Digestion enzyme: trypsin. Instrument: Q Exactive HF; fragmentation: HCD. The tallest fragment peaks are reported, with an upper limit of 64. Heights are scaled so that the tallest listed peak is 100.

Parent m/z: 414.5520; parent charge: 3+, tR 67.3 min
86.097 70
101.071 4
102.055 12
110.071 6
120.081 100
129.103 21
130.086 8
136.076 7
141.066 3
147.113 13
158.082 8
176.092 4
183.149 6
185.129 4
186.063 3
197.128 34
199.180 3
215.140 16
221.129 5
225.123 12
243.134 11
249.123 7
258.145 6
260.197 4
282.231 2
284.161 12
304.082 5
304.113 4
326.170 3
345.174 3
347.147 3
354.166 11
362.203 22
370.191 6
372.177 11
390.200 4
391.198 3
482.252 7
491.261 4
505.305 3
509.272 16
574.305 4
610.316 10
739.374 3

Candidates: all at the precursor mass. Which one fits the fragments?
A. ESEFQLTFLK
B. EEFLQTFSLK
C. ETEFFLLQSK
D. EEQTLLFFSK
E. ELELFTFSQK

E (ELELFTFSQK).

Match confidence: 99%
Fragment assignments:
Imm-L/I 86.097
Imm-Q 101.071
a1 102.055
Imm-F 120.081
y1-H2O 129.103
y1-NH3 130.086
y1 147.113
a2 215.140
internal FT-CO 221.129
b2-H2O 225.123
b2 243.134
internal FT 249.123
y2-NH3 258.145
y3-NH3 345.174
b3-H2O 354.166
y3 362.203
y6-H2O++ 370.191
b3 372.177
internal ELF 390.200
y4-H2O 491.261
y4 509.272
y5 610.316
y6-H2O 739.374